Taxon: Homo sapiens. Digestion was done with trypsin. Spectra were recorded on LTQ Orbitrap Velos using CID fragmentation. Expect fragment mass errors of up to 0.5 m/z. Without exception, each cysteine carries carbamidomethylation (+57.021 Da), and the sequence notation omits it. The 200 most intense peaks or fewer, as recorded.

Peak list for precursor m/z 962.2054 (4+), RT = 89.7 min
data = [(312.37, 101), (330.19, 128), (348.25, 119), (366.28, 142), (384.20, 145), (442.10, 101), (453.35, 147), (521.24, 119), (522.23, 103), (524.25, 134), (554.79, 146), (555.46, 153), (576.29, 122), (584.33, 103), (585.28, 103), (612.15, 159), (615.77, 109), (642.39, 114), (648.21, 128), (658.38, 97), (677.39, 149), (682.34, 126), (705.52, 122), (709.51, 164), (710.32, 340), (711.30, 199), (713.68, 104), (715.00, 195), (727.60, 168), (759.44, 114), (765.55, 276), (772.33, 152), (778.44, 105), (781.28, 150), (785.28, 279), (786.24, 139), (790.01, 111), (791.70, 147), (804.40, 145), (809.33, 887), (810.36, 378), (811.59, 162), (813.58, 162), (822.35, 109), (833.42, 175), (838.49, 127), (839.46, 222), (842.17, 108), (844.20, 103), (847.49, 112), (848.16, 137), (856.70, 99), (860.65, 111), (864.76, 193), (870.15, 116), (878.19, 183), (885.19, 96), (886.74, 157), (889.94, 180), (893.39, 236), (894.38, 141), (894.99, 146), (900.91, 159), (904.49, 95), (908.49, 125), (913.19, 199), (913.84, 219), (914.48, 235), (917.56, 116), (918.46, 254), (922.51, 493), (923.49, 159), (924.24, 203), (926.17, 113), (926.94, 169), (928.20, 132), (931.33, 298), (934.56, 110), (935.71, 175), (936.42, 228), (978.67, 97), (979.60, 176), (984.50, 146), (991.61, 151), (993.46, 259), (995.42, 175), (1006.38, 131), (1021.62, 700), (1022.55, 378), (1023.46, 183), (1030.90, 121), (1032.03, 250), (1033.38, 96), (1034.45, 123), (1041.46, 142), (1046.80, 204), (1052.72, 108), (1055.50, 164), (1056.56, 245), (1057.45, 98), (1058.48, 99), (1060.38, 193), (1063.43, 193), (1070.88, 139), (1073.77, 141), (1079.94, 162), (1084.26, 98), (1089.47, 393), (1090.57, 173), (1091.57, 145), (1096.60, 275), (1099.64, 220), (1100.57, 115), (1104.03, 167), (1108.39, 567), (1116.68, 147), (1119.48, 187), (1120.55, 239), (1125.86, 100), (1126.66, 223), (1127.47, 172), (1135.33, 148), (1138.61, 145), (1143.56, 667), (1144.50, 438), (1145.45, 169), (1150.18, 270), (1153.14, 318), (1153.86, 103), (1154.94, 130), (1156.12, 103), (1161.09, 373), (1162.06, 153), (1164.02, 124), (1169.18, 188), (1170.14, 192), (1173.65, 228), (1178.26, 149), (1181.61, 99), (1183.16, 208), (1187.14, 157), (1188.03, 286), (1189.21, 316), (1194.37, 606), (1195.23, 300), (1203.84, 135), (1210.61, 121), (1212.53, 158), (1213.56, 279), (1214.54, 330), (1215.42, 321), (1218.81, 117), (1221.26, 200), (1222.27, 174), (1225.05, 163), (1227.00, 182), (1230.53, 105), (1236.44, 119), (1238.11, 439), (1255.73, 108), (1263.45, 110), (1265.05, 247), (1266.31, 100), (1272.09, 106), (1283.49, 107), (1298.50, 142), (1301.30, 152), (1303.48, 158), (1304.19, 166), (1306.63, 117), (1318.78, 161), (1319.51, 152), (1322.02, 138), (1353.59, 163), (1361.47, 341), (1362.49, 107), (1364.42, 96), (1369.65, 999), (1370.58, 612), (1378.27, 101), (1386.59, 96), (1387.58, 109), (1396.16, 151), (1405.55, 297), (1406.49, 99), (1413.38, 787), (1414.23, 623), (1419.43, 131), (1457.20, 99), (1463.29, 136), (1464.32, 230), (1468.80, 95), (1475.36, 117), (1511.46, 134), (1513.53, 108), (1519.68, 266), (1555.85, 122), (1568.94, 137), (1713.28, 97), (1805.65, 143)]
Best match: HEVTGWVLVSPLSK(+8)EDAGEYECHASNSQGQASASAK(+8)
Confidence in the match: very strong
Modified residues: a heavy SILAC label on K14 and a heavy SILAC label on K36
Elemental formula: C150[13C]12H249N43[15N]4O59S
Theoretical neutral mass: 3844.7933 Da
Error: -0.2 ppm
Backbone bonds with an ion: 16 of 35
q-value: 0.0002
Protein match: Insulin-like growth factor-binding protein 7 (IGFBP7, Q16270)
Residues the ladder does not order: H1-V3, T4-G5, P11-L12, E15-D16, G18-H23, N26-S32, A33-K36
Annotation: 384.20 y4; 1056.56 y11; 1143.56 y12; 1214.54 y13; 995.42 y19^2; 1030.90 y20^2; 1153.14 y22^2; 1221.26 y23^2; 1369.65 y26^2; 1413.38 y27^2; 1568.94 y30^2; 1161.09 y33^3; 524.25 b5; 710.32 b6; 809.33 b7; 922.51 b8; 1021.62 b9; 1318.78 b12; 904.49 b8-H2O; 711.30 b6+i; 810.36 b7+i; 923.49 b8+i; 1022.55 b9+i; 1057.45 y11+i; 1144.50 y12+i